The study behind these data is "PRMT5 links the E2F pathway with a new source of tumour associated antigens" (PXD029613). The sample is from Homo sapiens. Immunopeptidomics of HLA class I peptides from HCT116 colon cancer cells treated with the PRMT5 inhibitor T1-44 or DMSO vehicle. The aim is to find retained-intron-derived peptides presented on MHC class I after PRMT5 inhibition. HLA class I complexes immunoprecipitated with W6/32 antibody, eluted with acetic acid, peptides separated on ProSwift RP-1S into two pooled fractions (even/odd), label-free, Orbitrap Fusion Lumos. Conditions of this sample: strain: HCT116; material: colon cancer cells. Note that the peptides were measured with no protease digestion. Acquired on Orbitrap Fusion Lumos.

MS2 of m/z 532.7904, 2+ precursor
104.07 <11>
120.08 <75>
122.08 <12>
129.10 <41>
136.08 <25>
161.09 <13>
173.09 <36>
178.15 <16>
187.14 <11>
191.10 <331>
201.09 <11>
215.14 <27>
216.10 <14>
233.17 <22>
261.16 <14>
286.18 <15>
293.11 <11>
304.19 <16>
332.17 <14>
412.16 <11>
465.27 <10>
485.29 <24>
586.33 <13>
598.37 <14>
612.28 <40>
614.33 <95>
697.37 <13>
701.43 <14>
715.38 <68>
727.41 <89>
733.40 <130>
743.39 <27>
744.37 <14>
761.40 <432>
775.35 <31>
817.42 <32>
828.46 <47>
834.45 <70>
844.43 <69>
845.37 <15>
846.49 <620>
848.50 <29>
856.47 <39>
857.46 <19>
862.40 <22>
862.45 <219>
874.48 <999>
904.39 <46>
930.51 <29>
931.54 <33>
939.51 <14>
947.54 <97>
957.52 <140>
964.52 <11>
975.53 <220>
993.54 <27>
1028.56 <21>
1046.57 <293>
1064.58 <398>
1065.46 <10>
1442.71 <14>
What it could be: {"KRAEEFLTA": "high, 99%"}
Modifications: none
Formula: C47H77N13O15
Cleavages seen: 5 of 8
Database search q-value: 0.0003
Source protein: Serine/threonine-protein phosphatase 2A 56 kDa regulatory subunit delta isoform (PPP2R5D, Q14738)
Position in protein: 589-597
Peak assignments: immonium F = 120.08, y2-H2O = 173.09, int LT-CO = 187.14, y2 = 191.10, int AE = 201.09, int LT = 215.14, int FL-CO = 233.17, int FL = 261.16, y3-H2O = 286.18, y3 = 304.19, b4 = 485.29, a5 = 586.33, b5 = 614.33, a6 = 733.40, b6-H2O = 743.39, b6-NH3 = 744.37, b6 = 761.40, a7 = 846.49, b7-H2O = 856.47, b7-NH3 = 857.46, b7 = 874.48, a8 = 947.54, b8-H2O = 957.52, b8 = 975.53, parent = 1064.58